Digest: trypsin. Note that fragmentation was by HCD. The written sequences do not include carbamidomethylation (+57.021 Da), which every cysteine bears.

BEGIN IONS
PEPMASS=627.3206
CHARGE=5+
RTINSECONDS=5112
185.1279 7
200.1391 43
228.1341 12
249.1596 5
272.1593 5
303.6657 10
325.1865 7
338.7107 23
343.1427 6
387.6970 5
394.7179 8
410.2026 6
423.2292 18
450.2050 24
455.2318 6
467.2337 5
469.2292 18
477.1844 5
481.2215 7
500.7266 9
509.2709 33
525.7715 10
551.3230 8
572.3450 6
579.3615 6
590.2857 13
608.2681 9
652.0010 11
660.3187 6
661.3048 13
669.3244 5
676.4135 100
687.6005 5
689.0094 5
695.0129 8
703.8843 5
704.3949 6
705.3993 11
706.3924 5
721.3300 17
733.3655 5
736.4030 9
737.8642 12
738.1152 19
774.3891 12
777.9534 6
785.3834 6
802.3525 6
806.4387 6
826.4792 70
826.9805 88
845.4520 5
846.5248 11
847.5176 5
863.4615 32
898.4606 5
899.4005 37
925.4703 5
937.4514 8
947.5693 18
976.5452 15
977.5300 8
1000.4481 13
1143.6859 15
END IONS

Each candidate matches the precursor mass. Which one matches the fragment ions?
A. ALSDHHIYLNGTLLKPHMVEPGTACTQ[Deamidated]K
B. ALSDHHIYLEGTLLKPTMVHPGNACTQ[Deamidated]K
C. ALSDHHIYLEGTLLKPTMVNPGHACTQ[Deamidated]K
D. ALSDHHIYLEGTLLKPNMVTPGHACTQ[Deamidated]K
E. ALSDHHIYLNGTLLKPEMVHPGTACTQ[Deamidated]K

Candidate D: ALSDHHIYLEGTLLKPNMVTPGHACTQ[Deamidated]K.

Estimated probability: 99%
Fragment ions: 185.1279 is b2; 272.1593 is b3; 343.1427 is internal PNM; 387.6970 is b7++; 450.2050 is y8++; 469.2292 is b8++; 477.1844 is internal SDHH; 481.2215 is y13+++; 500.7266 is y9++; 525.7715 is b9++; 590.2857 is b10++; 608.2681 is y5; 652.0010 is y18+++; 660.3187 is b12-H2O++; 661.3048 is b6; 669.3244 is b12++; 695.0129 is y19+++; 721.3300 is y13++; 774.3891 is b7; 785.3834 is y14++; 802.3525 is y7; 898.4606 is y16++; 899.4005 is y8; 937.4514 is b8; 1000.4481 is y9